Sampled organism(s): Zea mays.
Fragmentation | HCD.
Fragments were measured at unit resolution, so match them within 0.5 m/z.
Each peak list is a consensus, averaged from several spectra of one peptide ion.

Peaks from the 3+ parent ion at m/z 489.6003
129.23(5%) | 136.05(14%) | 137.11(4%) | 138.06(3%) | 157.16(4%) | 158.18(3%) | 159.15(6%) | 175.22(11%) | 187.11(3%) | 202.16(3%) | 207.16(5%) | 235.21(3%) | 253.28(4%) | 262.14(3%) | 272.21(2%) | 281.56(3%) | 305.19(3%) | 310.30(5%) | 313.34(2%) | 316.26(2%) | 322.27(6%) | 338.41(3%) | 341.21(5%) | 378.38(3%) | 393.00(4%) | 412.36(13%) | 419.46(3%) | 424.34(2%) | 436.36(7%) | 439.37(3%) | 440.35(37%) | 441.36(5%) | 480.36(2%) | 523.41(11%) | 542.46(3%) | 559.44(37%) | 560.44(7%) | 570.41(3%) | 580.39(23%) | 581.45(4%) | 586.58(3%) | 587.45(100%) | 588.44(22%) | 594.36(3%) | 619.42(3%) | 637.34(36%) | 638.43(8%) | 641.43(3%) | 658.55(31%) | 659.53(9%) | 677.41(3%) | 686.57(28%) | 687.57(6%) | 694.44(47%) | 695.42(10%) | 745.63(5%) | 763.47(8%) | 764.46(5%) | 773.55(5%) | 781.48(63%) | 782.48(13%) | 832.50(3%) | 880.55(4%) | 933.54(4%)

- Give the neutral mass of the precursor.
  1465.779 Da, the result of (m/z minus 1.00728) times 3.

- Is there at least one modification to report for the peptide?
  No, none to report.

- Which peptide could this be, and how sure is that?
  RLAVFVSGGGSNFR
Estimated probability: 0.99

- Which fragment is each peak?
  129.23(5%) a1 | 136.05(14%) b2++ | 137.11(4%) unknown | 138.06(3%) unknown | 157.16(4%) y1-H2O | 158.18(3%) unknown | 159.15(6%) unknown | 175.22(11%) y1 | 187.11(3%) unknown | 202.16(3%) unknown | 207.16(5%) unknown | 235.21(3%) unknown | 253.28(4%) b2-NH3 | 262.14(3%) unknown | 272.21(2%) unknown | 281.56(3%) unknown | 305.19(3%) unknown | 310.30(5%) unknown | 313.34(2%) a3 | 316.26(2%) unknown | 322.27(6%) y2 | 338.41(3%) unknown | 341.21(5%) unknown | 378.38(3%) unknown | 393.00(4%) unknown | 412.36(13%) a4 | 419.46(3%) unknown | 424.34(2%) unknown | 436.36(7%) y3 | 439.37(3%) unknown | 440.35(37%) b4 | 441.36(5%) b4 M+1 | 480.36(2%) unknown | 523.41(11%) y4 | 542.46(3%) unknown | 559.44(37%) a5 | 560.44(7%) unknown | 570.41(3%) b5-NH3 | 580.39(23%) y5 | 581.45(4%) y5 M+1 | 586.58(3%) unknown | 587.45(100%) b5 | 588.44(22%) b5 M+1 | 594.36(3%) unknown | 619.42(3%) y6-H2O | 637.34(36%) y6 | 638.43(8%) y6 M+1 | 641.43(3%) unknown | 658.55(31%) a6 | 659.53(9%) unknown | 677.41(3%) unknown | 686.57(28%) b6 | 687.57(6%) b6 M+1 | 694.44(47%) y7 | 695.42(10%) y7 M+1 | 745.63(5%) unknown | 763.47(8%) y8-H2O | 764.46(5%) unknown | 773.55(5%) b7 | 781.48(63%) y8 | 782.48(13%) y8 M+1 | 832.50(3%) unknown | 880.55(4%) y9 | 933.54(4%) unknown

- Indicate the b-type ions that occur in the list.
  b2, b4, b5, b6 and b7.

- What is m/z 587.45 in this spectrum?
  m/z 587.45 = b5; the first 5 residues (RLAVF), charge 1+.